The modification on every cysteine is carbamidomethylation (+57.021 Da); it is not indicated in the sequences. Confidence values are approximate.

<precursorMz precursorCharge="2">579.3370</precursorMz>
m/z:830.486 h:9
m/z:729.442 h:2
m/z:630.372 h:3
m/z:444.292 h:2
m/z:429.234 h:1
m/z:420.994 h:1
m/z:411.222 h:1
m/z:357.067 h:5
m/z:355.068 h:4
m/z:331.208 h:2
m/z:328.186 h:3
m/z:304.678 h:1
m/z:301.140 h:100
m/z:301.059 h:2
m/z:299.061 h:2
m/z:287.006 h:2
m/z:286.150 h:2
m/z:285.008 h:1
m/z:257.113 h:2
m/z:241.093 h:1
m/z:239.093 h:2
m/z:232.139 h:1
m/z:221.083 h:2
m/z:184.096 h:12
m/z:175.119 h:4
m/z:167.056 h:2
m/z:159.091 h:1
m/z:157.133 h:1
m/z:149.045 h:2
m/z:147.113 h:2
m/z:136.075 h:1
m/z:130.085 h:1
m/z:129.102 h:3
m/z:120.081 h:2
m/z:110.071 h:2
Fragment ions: 175.119 (y1 +R), 232.139 (y2 +G), 331.208 (y3 +V), 444.292 (y4 +I), 630.372 (y5 +W), 729.442 (y6 +V), 830.486 (y7 +T), 328.186 (b2 +VK(succ)), 429.234 (b3 +T), 411.222 (b3-H2O), 159.091 (imm W)
Peptide call: VK(succ)TVWIVGR
Est. probability: 0.99
Error: -0.9 ppm; Intensity explained: 16%; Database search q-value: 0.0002; Protein: NADPH:adrenodoxin oxidoreductase, mitochondrial (Fdxr, Q61578); Species: Mus musculus

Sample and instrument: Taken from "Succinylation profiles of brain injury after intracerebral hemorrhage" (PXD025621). The origin of the sample is Mus musculus. Recorded for this sample: strain: C57BL/6; material: brain tissue; treatment: sham (saline injection); time: 3 days after surgery; extract: succinyllysine-enriched peptides. Protein digestion was performed with trypsin. Instrument = Q Exactive HF; fragmentation = HCD.